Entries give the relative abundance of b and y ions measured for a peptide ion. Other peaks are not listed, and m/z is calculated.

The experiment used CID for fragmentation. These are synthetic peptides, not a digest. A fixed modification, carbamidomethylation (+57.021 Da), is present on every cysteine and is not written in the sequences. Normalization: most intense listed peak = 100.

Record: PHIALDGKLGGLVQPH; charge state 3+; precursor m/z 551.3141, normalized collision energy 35
156.077 1 y(1)+
235.119 99 b(2)+
253.130 29 y(2)+
348.203 15 b(3)+
381.188 6 y(3)+
410.737 8 y(8)++
416.737 8 b(8)++
419.240 9 b(4)+
473.279 22 b(9)++
474.785 4 y(9)++
480.257 14 y(4)+
501.790 14 b(10)++
503.296 100 y(10)++
530.301 6 b(11)++
532.324 38 b(5)+
560.809 9 y(11)++
586.843 11 b(12)++
593.341 6 y(5)+
617.351 29 y(12)++
636.377 15 b(13)++
647.351 43 b(6)+
650.362 19 y(6)+
652.870 67 y(13)++
700.406 22 b(14)++
704.373 8 b(7)+
707.383 45 y(7)+
709.412 98 y(14)++
748.933 12 b(15)++
777.941 10 y(15)++
820.468 21 y(8)+
832.468 15 b(8)+
945.552 1 b(9)+
1005.584 2 y(10)+

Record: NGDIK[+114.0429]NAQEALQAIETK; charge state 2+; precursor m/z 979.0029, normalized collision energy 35
287.099 2 b(3)+
377.203 28 y(3)+
400.183 8 b(4)+
478.233 1 b(8)++
490.287 27 y(4)+
501.777 3 y(9)++
542.755 5 b(9)++
561.324 50 y(5)+
565.806 4 y(10)++
601.325 3 y(11)++
634.815 5 b(11)++
642.321 24 b(5)+
658.346 2 y(12)++
689.383 38 y(6)+
698.844 3 b(12)++
734.363 9 b(13)++
756.363 21 b(6)+
779.415 34 y(13)++
790.905 9 b(14)++
802.467 37 y(7)+
827.401 22 b(7)+
835.957 57 y(14)++
855.426 11 b(15)++
873.504 54 y(8)+
893.471 25 y(15)++
905.950 11 b(16)++
921.981 56 y(16)++
955.459 15 b(8)+
1002.547 41 y(9)+
1084.502 24 b(9)+
1130.605 38 y(10)+
1155.539 15 b(10)+
1201.642 50 y(11)+
1268.623 29 b(11)+
1315.685 100 y(12)+
1396.682 23 b(12)+
1467.719 18 b(13)+
1557.823 22 y(13)+
1580.803 46 b(14)+
1670.907 2 y(14)+
1709.845 13 b(15)+
1810.893 2 b(16)+

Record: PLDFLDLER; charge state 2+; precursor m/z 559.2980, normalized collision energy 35
175.119 3 y(1)+
211.144 15 b(2)+
304.162 4 y(2)+
326.171 30 b(3)+
417.246 19 y(3)+
473.239 15 b(4)+
510.772 2 y(8)++
532.273 36 y(4)+
586.324 7 b(5)+
645.357 29 y(5)+
701.350 12 b(6)+
792.425 32 y(6)+
814.435 2 b(7)+
907.452 100 y(7)+
943.477 2 b(8)+
1020.536 14 y(8)+

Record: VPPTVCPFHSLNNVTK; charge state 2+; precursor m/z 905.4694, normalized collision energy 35
248.160 1 y(2)+
294.181 2 b(3)+
347.229 2 y(3)+
395.229 6 b(4)+
461.272 2 y(4)+
494.297 7 b(5)+
518.258 4 b(9)++
561.774 3 b(10)++
575.315 8 y(5)+
654.328 20 b(6)+
658.824 5 y(11)++
675.337 1 b(12)++
688.399 4 y(6)+
708.359 1 y(12)++
732.359 8 b(13)++
751.381 2 b(7)+
758.882 7 y(13)++
775.431 18 y(7)+
781.893 12 b(14)++
807.409 54 y(14)++
832.417 5 b(15)++
855.935 93 y(15)++
898.449 2 b(8)+
912.490 1 y(8)+
1035.508 14 b(9)+
1059.558 4 y(9)+
1122.540 8 b(10)+
1156.611 41 y(10)+
1235.624 2 b(11)+
1316.642 100 y(11)+
1349.667 6 b(12)+
1415.710 33 y(12)+
1463.710 3 b(13)+
1516.758 16 y(13)+
1562.778 7 b(14)+
1613.810 44 y(14)+
1663.826 3 b(15)+

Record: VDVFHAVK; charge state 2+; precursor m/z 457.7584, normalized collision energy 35
147.113 7 y(1)+
215.103 31 b(2)+
227.642 4 y(4)++
246.181 7 y(2)+
299.653 2 b(5)++
301.176 2 y(5)++
314.171 19 b(3)+
317.218 20 y(3)+
335.171 3 b(6)++
350.711 90 y(6)++
384.706 7 b(7)++
408.224 64 y(7)++
598.298 14 b(5)+
601.346 99 y(5)+
669.336 18 b(6)+
700.414 100 y(6)+
768.404 33 b(7)+
815.441 36 y(7)+

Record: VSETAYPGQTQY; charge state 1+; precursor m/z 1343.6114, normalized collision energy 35
651.298 1 b(6)+
693.320 100 y(6)+
856.384 24 y(7)+
927.421 2 y(8)+
933.431 6 b(9)+
1028.468 2 y(9)+
1034.479 4 b(10)+
1157.511 1 y(10)+
1162.537 8 b(11)+

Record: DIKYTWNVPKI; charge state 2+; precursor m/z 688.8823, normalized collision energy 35
229.118 1 b(2)+
260.197 6 y(2)+
357.213 63 b(3)+
456.318 8 y(4)+
520.277 19 b(4)+
570.361 8 y(5)+
574.827 87 y(9)++
621.324 6 b(5)+
623.335 6 b(10)++
631.369 70 y(10)++
756.440 16 y(6)+
807.404 4 b(6)+
857.488 41 y(7)+
921.446 4 b(7)+
1020.551 100 y(8)+
1117.568 2 b(9)+
1148.646 7 y(9)+